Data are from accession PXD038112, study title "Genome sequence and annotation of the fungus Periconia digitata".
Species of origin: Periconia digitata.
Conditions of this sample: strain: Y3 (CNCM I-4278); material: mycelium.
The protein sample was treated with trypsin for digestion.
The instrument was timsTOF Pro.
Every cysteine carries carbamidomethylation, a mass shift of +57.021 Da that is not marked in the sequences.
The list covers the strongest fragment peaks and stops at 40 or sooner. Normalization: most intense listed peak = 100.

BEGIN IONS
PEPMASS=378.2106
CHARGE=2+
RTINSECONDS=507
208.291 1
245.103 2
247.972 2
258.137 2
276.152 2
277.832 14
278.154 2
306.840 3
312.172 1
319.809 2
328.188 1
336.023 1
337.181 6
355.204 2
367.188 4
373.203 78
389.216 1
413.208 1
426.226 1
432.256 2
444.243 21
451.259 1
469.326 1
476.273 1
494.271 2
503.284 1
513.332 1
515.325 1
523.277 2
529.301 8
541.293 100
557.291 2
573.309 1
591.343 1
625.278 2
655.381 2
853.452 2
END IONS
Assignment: TIPAPEK - medium
Explained peaks: {"y2": 276.152, "y3-H2O": 355.204, "y3": 373.203, "y4": 444.243, "y5": 541.293}